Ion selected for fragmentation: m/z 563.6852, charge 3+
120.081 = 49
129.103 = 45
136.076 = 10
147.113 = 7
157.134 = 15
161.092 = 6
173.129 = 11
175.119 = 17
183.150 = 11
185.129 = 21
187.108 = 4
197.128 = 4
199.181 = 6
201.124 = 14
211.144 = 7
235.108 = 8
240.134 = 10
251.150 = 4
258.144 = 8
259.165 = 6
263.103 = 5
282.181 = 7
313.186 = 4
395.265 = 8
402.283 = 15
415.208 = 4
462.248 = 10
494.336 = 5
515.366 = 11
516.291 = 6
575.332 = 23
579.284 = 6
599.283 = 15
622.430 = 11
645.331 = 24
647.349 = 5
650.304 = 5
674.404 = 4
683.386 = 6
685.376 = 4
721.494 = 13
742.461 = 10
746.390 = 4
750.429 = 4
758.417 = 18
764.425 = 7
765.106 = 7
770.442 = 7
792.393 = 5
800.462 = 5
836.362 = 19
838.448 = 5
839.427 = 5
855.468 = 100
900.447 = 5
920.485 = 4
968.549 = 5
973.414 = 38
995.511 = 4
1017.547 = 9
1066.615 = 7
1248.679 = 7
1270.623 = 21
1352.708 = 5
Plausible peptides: {"VKPIAIVLPIENNLR": 0.99}
Mods: none; Formula: C78H137N21O20; Calculated mass: 1688.0349 Da; Intensity explained: 31%; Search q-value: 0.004; From protein: Long-chain fatty acid-CoA ligase (FAA4, A0A1D8PU56); Location: 591-605; Organism: Candida albicans; Observed mass: 1688.034 Da; Residues whose order the peaks leave open: V1-I6, N12-L14
Matched peaks: 175.119 = y1, 211.144 = b2-17, 282.181 = int(PIA), 395.265 = int(PIAI), 494.336 = int(PIAIV), 516.291 = y4, 622.430 = b6, 645.331 = y5, 674.404 = y12-17^2, 721.494 = b7, 758.417 = y6, 838.448 = y7-17, 855.468 = y7, 968.549 = y8

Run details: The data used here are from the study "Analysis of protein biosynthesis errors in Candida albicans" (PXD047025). The sample originates from Candida albicans. Recorded for this sample: strain: T0; genotype: wild type; material: cells; medium: YPD; time: exponential phase (OD 1.0-1.5). Cleaved with trypsin. The instrument used was Q Exactive.